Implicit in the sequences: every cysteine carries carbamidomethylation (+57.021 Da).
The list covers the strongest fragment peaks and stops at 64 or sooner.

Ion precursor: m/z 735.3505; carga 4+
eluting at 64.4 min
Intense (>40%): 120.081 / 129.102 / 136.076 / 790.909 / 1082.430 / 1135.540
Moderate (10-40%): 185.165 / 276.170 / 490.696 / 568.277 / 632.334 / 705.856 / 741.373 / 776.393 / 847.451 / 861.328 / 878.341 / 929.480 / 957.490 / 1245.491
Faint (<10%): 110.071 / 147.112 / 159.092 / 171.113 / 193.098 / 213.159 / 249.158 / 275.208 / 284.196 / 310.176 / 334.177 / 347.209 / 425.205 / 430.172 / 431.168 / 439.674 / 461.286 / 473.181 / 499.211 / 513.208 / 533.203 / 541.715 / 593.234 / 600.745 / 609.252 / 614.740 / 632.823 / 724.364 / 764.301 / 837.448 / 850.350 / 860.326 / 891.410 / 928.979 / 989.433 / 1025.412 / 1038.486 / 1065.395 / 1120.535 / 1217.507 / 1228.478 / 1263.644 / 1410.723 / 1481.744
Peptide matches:
1. EYHYGNNFGYIVAFKPFDGEEWKK (99%)
Modifications: none
Elemental formula: C141H188N32O38
Calculated mass: 2937.3762 Da
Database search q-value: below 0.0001
Labelled peaks:
ion	m/z
y9	1135.540
y1-18	129.102
immonium F	120.081
immonium Y	136.076
y13^2+	790.909
b9	1082.430
y12^2+	741.373
b7	878.341
b10	1245.491
y16^2+	957.490
y14^2+	847.451
int. FK	276.170
y6	776.393
y11^2+	705.856
int. IV-28	185.165
y15^2+ isotope	929.480
y9^2+	568.277
b9^2+	541.715
y10	1263.644
y1	147.112
y15^2+	928.979
b9-17	1065.395
b10-17	1228.478
b9-17^2+	533.203
b8	1025.412
b3	430.172
b7-18	860.326
int. IVA	284.196
int. IV	213.159
a10	1217.507
immonium H	110.071
b6	764.301
b4	593.234
y12	1481.744
y2	275.208
y3	461.286
b10-17^2+	614.740
immonium W	159.092
y7	891.410
y8	1038.486
int. GYI	334.177
b8^2+	513.208
int. AFK	347.209
int. VA	171.113
a7	850.350
b7^2+	439.674

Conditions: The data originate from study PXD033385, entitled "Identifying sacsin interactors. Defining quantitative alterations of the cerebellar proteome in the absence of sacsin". The study covers Homo sapiens and Mus musculus. Sample conditions: strain: C57BL/6; material: cerebellum; genotype: wild type; extract: whole tissue lysate (8 M urea); method: Orbitrap Exploris 480. Peptides were generated by digestion with trypsin. Precursor fragmentation: HCD.